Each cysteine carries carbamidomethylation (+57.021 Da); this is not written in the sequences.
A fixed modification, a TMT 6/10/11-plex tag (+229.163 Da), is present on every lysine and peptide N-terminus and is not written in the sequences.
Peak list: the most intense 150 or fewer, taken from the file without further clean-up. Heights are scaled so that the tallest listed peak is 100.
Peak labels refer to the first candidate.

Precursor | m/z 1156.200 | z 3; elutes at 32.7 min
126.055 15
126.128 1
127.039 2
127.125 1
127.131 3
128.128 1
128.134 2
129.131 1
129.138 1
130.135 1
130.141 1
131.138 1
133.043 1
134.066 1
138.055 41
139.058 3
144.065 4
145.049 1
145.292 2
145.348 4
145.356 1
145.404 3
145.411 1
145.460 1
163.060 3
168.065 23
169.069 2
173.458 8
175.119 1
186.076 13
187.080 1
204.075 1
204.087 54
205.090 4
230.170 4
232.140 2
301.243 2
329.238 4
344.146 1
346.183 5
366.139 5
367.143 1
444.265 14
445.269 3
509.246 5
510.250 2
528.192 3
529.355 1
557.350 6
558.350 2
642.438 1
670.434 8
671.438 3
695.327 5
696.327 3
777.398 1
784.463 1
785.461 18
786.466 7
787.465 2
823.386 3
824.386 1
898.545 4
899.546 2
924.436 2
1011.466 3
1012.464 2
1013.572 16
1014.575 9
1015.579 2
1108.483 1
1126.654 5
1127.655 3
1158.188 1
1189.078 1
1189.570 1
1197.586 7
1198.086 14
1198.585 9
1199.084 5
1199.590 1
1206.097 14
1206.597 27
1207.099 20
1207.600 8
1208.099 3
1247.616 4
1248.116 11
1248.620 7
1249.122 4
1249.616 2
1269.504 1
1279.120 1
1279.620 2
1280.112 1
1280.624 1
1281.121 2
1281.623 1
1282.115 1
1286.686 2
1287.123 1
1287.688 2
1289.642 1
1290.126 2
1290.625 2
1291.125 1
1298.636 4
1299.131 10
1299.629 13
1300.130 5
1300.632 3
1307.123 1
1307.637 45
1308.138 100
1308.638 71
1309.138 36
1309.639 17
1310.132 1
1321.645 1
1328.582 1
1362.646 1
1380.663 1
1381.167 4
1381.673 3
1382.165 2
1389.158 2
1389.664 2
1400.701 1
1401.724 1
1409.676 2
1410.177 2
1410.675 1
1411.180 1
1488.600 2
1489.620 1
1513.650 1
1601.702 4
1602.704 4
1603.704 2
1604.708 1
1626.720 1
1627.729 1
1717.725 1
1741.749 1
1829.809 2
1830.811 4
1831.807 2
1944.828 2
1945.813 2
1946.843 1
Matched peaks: y(1) 175.119 | y(2) 232.140 | y(3) 346.183 | y(4) 509.246 | y(5) 695.327 | y(6) 823.386 | y(7) 924.436 | y(8) 1011.466 | b(1) 329.238 | b(2) 444.265 | b(3) 557.350 | b(4) 670.434 | b(5) 785.461 | b(6) 898.545 | b(7) 1013.572 | b(8) 1126.654 | b(9) 1286.686 | y(9)-NH3 1108.483 | a(1) 301.243 | a(3) 529.355 | a(4) 642.438 | HexNAc fragment 138.055 | HexNAc fragment 144.065 | HexNAc-2H2O 168.065 | HexNAc-H2O 186.076 | HexNAc 204.087 | HexHexNAc 366.139 | Hex2HexNAc 528.192 | Y0(2+) 1206.097 | Y1(2+) 1307.637 | int DLD 344.146 | imm. C(cam) 133.043 | whole tag 230.170 | tag reporter 126.128 | tag reporter 127.125 | tag reporter 127.131 | tag reporter 128.128 | tag reporter 128.134 | tag reporter 129.131 | tag reporter 129.138 | tag reporter 130.135 | tag reporter 130.141 | tag reporter 131.138 | HexNAc fragment 13C 139.058 | HexNAc-2H2O 13C 169.069 | HexNAc-H2O 13C 187.080 | HexNAc 13C 205.090 | HexHexNAc 13C 367.143 | b(2) 13C 445.269 | y(4) 13C 510.250 | b(3) 13C 558.350 | b(4) 13C 671.438 | y(5) 13C 696.327 | b(5) 13C 786.466 | b(5) 13C2 787.465 | y(6) 13C 824.386 | b(6) 13C 899.546 | y(8) 13C 1012.464 | b(7) 13C 1014.575 | b(7) 13C2 1015.579 | b(8) 13C 1127.655 | Y0(2+) 13C 1206.597 | Y0(2+) 13C2 1207.099 | Y0(2+) 13C3 1207.600 | b(9) 13C 1287.688 | Y1(2+) 13C 1308.138 | Y1(2+) 13C2 1308.638 | Y1(2+) 13C3 1309.138
Proposed peptide: VDLIDLDLCNSTQWYNGR carrying about 1054 Da of N-glycan of unsettled composition, taking the precursor as the M+1 isotope peak
Match probability: 90%
Also possible: none in contention

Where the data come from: The sample is from Homo sapiens. Digested with trypsin. Spectra from Orbitrap Fusion, fragmentation method HCD.